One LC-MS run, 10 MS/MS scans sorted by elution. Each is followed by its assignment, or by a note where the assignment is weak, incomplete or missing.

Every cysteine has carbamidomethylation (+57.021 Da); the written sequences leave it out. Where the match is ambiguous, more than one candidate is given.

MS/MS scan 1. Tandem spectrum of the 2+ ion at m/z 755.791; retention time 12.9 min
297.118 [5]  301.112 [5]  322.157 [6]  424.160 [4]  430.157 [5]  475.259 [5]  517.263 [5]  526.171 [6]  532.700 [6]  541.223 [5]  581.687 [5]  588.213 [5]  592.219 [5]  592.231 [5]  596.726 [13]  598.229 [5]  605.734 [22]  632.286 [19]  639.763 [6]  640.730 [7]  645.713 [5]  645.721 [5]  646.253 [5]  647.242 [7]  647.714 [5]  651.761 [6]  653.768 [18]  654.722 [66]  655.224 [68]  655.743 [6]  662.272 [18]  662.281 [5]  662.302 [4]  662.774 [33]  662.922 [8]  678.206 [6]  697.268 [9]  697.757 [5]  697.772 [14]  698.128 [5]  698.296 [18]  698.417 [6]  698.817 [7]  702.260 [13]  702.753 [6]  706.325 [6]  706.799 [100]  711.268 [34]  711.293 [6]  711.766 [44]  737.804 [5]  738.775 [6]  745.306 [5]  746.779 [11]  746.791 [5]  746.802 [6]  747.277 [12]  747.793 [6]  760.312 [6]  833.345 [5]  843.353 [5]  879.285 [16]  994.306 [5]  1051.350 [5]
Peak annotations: parent-98^2+ at 706.799; b11^2+ M+1 at 655.224; b11^2+ at 654.722; b12^2+ M+1 at 711.766; b12^2+ at 711.268; b11-98^2+ at 605.734; y6 at 632.286; b12-98^2+ at 662.272; b7 at 879.285; b12-18^2+ at 702.260; parent-17^2+ at 747.277; parent-18^2+ at 746.779; b12-17^2+ at 702.753; b9^2+ at 526.171; b10-17^2+ at 581.687; y5 at 517.263; internal DGQ at 301.112; b8 at 994.306; b11-18^2+ at 645.721; b9 at 1051.350; internal DGQE at 430.157; b10-98^2+ at 541.223
Peptide call: HS[+79.9663]DSKEDDGQEIA (confidence 50%) / HSDS[+79.9663]KEDDGQEIA (confidence 45%)
From protein: CD276 antigen (CD276, Q5ZPR3)

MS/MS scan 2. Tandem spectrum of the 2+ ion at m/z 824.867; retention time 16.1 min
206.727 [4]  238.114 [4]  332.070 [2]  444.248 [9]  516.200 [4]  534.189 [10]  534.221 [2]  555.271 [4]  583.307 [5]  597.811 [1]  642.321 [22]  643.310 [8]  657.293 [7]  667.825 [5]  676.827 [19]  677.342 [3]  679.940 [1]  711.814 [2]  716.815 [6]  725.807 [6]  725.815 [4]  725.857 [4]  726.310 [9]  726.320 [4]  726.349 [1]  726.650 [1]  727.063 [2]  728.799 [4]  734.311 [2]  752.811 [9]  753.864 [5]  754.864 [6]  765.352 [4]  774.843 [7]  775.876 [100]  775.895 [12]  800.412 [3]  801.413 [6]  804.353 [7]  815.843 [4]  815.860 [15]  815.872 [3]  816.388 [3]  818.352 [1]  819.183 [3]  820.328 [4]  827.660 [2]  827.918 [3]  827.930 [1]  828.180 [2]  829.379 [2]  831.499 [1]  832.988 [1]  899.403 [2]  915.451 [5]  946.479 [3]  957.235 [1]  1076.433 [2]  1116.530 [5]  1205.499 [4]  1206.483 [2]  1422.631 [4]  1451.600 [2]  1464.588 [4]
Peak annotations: parent-98^2+ at 775.876; y12^2+ at 642.321; y13-98^2+ at 676.827; parent-18^2+ at 815.860; b5 at 534.189; y4 at 444.248; y13-18^2+ at 716.815; y8 at 915.451; y13^2+ M+1 at 726.320; b11 at 1205.499; y5-18 at 555.271; y13^2+ at 725.815; y7 at 800.412; b10 at 1076.433
Peptide call: TPS[+79.9663]PAAEDAREPEAK (confidence 98%)
From protein: Symplekin (SYMPK, Q92797)

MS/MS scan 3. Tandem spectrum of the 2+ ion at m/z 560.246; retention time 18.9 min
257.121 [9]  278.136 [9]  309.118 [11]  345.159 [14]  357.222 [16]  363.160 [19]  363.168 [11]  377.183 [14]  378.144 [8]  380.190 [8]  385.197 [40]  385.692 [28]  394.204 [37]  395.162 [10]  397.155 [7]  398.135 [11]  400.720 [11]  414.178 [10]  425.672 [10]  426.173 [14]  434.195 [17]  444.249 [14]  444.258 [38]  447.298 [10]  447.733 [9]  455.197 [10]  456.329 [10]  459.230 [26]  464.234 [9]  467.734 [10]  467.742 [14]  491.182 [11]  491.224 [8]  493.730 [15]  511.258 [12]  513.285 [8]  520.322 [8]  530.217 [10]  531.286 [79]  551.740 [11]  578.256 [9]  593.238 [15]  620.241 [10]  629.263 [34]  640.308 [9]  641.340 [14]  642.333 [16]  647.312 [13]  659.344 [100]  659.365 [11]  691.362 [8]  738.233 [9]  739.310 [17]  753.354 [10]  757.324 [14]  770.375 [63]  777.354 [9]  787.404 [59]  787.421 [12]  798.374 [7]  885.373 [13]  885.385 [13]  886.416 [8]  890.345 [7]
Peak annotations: y6-98 at 659.344; y5-98 at 531.286; y7-98 at 787.404; y4-98 at 444.258; y7-98^2+ at 394.204; y5 at 629.263; y6-18 at 739.310; y7-18^2+ at 434.195; y3-98 at 357.222; y6 at 757.324; y8-98^2+ at 467.742; b3-18 at 345.159; y7 at 885.385; parent-98^2+ at 511.258; b3 at 363.168; y3 at 455.197; b5 at 578.256; b4 at 491.224
Peptide call: SFQQSSLS[+79.9663]R (confidence 90%) / SFQQSS[+79.9663]LSR (confidence 5%)
From protein: Matrin-3 (MATR3, P43243)

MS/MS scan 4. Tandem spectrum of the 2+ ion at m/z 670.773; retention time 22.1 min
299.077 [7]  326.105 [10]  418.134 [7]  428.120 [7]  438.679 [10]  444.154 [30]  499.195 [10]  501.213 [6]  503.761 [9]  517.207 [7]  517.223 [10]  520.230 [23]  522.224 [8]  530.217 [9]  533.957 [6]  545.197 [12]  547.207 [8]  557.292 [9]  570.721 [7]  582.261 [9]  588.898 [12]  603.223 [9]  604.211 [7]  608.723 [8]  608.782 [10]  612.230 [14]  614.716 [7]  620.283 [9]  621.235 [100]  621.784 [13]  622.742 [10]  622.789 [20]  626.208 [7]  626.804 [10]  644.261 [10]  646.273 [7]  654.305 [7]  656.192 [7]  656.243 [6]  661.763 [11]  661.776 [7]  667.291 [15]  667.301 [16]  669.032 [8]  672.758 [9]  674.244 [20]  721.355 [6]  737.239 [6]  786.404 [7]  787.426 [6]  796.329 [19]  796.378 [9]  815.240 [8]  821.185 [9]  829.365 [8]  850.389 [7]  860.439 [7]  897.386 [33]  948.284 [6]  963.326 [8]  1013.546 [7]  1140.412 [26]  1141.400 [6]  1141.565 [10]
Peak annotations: y9^2+ at 621.235; y7 at 897.386; b3 at 444.154; y8 at 1140.412; y4 at 520.230; b5 at 674.244; y6 at 796.329; y5 at 667.301; y9-18^2+ at 612.230; parent-98^2+ at 621.784; b4 at 545.197; parent-18^2+ at 661.763; b7-18 at 963.326; y8^2+ at 570.721; a4 at 517.207; b5-18 at 656.243
Peptide call: VTY[+79.9663]TEFCQGR (confidence 99%)
From protein: RNA N(6)-adenosine-methyltransferase METTL16 (METTL16, Q86W50)

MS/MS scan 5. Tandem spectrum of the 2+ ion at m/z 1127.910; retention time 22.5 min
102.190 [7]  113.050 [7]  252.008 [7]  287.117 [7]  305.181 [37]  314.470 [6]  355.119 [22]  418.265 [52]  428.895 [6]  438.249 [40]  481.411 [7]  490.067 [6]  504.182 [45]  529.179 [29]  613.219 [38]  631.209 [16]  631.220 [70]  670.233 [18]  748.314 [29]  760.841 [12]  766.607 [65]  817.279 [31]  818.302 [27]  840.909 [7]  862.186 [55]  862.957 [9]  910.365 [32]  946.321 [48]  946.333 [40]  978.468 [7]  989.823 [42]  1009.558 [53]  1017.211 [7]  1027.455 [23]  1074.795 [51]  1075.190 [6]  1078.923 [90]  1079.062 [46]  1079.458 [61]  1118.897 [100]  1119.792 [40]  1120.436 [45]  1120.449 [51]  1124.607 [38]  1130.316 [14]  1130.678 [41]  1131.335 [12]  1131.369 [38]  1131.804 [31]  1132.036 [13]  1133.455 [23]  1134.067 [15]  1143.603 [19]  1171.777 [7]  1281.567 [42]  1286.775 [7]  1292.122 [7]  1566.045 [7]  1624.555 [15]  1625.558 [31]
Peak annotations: parent-18^2+ at 1118.897; parent-98^2+ at 1078.923; b6 at 631.220; y4 at 418.265; b9 at 946.333; y3 at 305.181; b8 at 817.279; y9 at 1027.455; b7-18 at 670.233
Peptide call: AGEEDEGEEDS[+79.9663]DSDYEISAK (confidence 80%) / AGEEDEGEEDSDS[+79.9663]DYEISAK (confidence 5%) / something else (confidence 15%)
From protein: NBAS subunit of NRZ tethering complex (NBAS, A2RRP1)

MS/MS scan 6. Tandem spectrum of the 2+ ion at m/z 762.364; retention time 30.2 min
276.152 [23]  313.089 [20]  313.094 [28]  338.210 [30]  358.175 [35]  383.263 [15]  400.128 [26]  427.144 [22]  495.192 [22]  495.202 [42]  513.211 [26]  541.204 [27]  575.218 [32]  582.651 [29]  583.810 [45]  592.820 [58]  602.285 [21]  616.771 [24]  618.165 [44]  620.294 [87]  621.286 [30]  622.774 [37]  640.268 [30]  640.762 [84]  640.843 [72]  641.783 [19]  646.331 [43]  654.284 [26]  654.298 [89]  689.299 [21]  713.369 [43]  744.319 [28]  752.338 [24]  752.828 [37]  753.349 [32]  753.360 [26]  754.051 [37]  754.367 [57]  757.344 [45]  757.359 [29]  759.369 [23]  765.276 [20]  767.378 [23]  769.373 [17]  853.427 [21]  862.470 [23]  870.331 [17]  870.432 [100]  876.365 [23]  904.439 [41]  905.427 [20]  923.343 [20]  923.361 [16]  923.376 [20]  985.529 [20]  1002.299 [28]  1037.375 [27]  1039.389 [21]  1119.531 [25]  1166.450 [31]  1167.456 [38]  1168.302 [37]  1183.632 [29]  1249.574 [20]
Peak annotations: y7 at 870.432; y5 at 620.294; y11^2+ at 640.843; y10-17^2+ at 583.810; y6 at 757.344; parent-98^2+ at 713.369; b7 at 904.439; y10 at 1183.632; a2 at 313.094; b4 at 541.204; parent-18^2+ at 753.360; b5 at 654.284; a3 at 400.128; a4 at 513.211; b9 at 1119.531; y2 at 276.152; b6 at 767.378; b11^2+ at 689.299; y5-18 at 602.285
Peptide call: Y[+79.9663]PSLLLHSQEEK (confidence 99%)
From protein: Ankyrin repeat and KH domain-containing protein 1 (ANKHD1, Q8IWZ3)

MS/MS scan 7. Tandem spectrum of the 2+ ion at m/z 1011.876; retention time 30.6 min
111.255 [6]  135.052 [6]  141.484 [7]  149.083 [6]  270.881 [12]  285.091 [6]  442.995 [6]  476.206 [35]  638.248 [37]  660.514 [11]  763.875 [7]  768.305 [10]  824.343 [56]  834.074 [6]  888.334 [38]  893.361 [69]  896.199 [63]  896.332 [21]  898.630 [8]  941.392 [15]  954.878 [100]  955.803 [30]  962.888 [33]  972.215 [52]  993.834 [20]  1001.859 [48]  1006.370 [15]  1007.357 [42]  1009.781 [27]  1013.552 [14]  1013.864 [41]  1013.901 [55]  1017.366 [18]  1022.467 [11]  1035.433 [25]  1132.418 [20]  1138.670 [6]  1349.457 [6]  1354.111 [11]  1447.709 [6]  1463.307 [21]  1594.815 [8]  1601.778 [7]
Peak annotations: b7 at 888.334; y4 at 476.206; parent-98^2+ at 962.888; b9 at 1132.418; b8 at 1017.366; y9 at 1006.370
Peptide call: DYLLS[+79.9663]ESEDEGDNDGER (confidence 50%) / DY[+79.9663]LLSESEDEGDNDGER (confidence 20%) / DYLLSES[+79.9663]EDEGDNDGER (confidence 20%)
From protein: U3 small nucleolar RNA-associated protein 14 homolog A (UTP14A, Q9BVJ6)

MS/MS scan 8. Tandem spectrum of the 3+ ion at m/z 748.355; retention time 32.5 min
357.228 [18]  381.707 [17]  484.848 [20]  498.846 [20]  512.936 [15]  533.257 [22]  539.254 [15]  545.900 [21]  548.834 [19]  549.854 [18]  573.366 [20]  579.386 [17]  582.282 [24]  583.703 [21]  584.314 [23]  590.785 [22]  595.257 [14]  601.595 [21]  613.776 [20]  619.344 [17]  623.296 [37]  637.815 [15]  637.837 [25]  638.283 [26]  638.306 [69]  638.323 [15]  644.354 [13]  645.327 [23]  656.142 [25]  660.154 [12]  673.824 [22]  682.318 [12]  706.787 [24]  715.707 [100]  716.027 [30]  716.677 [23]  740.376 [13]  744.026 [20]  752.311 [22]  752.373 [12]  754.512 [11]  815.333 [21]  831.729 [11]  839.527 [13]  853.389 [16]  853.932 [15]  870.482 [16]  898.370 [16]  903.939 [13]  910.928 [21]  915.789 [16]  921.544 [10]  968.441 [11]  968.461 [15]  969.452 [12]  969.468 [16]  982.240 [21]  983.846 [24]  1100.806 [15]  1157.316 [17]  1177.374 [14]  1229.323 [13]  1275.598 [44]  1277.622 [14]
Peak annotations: y11^2+ at 638.306; y11 at 1275.598; b6-98 at 584.314; b10^2+ at 533.257; b17^2+ at 910.928; b9-98 at 870.482; b9 M+1 at 969.468; b9 at 968.461; b12^2+ at 638.323; b5 at 595.257; y17^2+ at 903.939
Peptide call: RLS[+79.9663]SASTGKPPLSVEDDFEK (confidence 55%) / RLSS[+79.9663]ASTGKPPLSVEDDFEK (confidence 25%) / RLSSAS[+79.9663]TGKPPLSVEDDFEK (confidence 10%) / something else (confidence 10%)

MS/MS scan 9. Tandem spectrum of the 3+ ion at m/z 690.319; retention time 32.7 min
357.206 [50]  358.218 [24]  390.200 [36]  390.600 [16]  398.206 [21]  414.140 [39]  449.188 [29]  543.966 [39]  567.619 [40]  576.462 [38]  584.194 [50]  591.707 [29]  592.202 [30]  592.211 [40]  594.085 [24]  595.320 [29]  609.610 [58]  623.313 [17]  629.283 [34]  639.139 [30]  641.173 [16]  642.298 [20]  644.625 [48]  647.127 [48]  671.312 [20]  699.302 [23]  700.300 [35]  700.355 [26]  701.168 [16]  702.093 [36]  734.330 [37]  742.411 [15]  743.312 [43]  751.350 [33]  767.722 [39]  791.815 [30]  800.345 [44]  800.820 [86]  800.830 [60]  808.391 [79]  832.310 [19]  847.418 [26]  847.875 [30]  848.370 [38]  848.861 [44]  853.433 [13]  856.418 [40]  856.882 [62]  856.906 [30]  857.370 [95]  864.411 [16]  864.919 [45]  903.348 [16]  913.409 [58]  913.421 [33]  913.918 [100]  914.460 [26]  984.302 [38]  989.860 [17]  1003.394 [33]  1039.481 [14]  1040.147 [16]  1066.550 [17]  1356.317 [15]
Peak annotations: y17^2+ M+1 at 913.918; y16^2+ at 856.882; y17^2+ at 913.409; y15^2+ at 800.345; y16-17^2+ at 848.370; y15-98^2+ at 751.350; y9 at 1003.394; y15-17^2+ at 791.815; b17^2+ at 847.875; y13^2+ at 699.302; y19^3+ at 671.312; y18^3+ at 642.298; b11 at 1066.550; y17-98^2+ at 864.411
Peptide call: GSVILDSGHLSTAS[+79.9663]SSDDLK (confidence 35%) / GSVILDSGHLSTASS[+79.9663]SDDLK (confidence 25%) / GSVILDSGHLST[+79.9663]ASSSDDLK (confidence 15%) / GSVILDSGHLSTASSS[+79.9663]DDLK (confidence 10%) / something else (confidence 15%)
From protein: Unconventional myosin-XVIIIa (MYO18A, Q92614)

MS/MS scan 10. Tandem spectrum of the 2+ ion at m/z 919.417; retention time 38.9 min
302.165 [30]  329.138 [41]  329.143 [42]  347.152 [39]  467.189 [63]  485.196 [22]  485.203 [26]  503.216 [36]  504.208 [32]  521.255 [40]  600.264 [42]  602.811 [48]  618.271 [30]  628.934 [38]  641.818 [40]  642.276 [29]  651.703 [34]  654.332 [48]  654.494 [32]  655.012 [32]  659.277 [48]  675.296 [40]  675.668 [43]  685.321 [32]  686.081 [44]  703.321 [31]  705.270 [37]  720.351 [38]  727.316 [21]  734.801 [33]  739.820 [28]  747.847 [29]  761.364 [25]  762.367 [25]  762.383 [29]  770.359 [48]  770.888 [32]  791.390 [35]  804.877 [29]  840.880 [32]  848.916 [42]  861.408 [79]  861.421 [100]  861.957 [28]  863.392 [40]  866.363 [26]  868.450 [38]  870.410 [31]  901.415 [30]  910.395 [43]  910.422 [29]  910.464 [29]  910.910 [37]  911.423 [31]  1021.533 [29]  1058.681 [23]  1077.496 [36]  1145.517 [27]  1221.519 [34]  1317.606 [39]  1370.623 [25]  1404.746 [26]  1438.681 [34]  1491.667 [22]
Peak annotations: b16^2+ at 770.359; b4-18 at 329.143; b7-18 at 600.264; b8 at 675.296; b4 at 347.152; y12 at 1317.606; parent-17^2+ at 910.910; b6-18 at 503.216; y16-98^2+ at 791.390; b15 at 1438.681; parent-98^2+ at 870.410; b7 at 618.271; y3-98 at 302.165; b17-98^2+ at 804.877; parent-18^2+ at 910.422; y5 at 642.276; y10-18 at 1145.517; y7 at 866.363; b16-18^2+ at 761.364; y14 at 1491.667
Peptide call: SATSSSPGSPLHSLETS[+79.9663]L (confidence 35%) / SATSSSPGSPLHSLET[+79.9663]SL (confidence 25%) / SATSSSPGS[+79.9663]PLHSLETSL (confidence 20%) / SATSSSPGSPLHS[+79.9663]LETSL (confidence 10%)

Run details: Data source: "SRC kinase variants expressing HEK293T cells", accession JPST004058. The biological material was derived from Homo sapiens. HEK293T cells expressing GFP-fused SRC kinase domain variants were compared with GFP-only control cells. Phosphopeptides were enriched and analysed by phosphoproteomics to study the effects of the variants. Experimental condition: strain: HEK293T; material: cell lysate; extract: TiO2 phosphopeptide enrichment. The enzyme used for digestion was trypsin.